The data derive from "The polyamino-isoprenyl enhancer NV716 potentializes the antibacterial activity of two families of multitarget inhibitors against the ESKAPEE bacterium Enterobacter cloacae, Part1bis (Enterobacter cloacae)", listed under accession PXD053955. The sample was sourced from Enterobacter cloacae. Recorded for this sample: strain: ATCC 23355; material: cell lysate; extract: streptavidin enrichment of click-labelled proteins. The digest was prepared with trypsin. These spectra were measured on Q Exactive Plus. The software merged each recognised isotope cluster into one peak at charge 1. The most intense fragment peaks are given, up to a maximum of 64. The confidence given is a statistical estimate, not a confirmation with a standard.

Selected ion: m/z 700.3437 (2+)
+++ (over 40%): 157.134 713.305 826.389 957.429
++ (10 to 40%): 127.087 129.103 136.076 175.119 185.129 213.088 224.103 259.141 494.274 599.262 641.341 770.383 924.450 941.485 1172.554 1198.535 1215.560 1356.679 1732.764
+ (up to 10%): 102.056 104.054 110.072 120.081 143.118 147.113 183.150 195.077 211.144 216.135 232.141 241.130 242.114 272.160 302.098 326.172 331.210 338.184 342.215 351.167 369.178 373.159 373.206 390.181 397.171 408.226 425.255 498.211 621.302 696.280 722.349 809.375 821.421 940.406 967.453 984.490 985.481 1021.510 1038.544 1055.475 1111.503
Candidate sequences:
#1 AISK(carb)MLNTC(cam)YR | 90%
PTMs: carbamylation on K4 and carbamidomethylation on C9; Formula: C58H98N18O18S2; Calculated mass: 1398.6748 Da; Precursor error: -1.4 ppm; Explained intensity: 56%; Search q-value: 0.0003; Protein match: DNA-directed RNA polymerase subunit beta' (rpoC, A0A7H8UAG5); Residues: 600-610; Organism: Enterobacter cloacae; Stretches of unproven order: A1-I2
What each peak is:
104.054: imm(M)
136.076: imm(Y)
157.134: a_2
175.119: y_1
185.129: b_2
241.130: int(SK(carb)-H2O)
259.141: int(SK(carb))
272.160: b_3
338.184: y_2
390.181: int(SK(carb)M)
425.255: b_4-H2O
498.211: y_3
599.262: y_4
696.280: y_5-NH3
713.305: y_5
826.389: y_6
940.406: y_7-NH3
957.429: y_7
1111.503: y_8-NH3
1198.535: y_9-NH3
1215.560: y_9